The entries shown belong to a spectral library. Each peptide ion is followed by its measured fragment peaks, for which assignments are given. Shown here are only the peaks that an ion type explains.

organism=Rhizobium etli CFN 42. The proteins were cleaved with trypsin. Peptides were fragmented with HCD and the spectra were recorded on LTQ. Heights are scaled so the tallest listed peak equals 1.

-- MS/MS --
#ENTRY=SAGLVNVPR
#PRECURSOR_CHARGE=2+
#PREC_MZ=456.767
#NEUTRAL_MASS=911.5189
# MZ	abundance	ion
129.07	0.147	int. AG
131.08	0.553	a2
141.07	0.039	b2-H2O
143.12	0.129	int. GL-CO
158.09	0.042	y1-NH3
159.08	0.286	b2
171.11	0.052	int. GL
175.12	0.244	y1
214.12	0.042	int. VN
216.10	0.465	b3
255.15	0.145	y2-NH3
272.17	0.212	y2
292.68	0.044	y5 2+
301.19	0.205	a4
329.18	0.104	b4
371.24	0.093	y3
468.26	0.056	y4-NH3
485.28	0.718	y4
584.35	1.000	y5
697.44	0.133	y6
754.46	0.956	y7
Posterior probability: 99%

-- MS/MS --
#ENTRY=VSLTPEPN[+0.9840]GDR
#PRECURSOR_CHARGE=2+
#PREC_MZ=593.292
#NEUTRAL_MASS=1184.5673
# MZ	abundance	ion
159.11	0.051	a2
175.12	0.208	y1
187.11	0.101	b2
272.13	0.136	y2-H2O
282.18	0.200	b3-H2O
284.16	0.054	int. SLT-H2O
302.17	0.070	int. SLT
347.17	0.158	y3
383.23	0.049	b4-H2O
393.18	0.145	y7 2+
401.24	0.108	b4
443.70	0.086	y8 2+
559.25	0.278	y5
785.34	1.000	y7
886.39	0.178	y8
999.48	0.084	y9
Posterior probability: 98%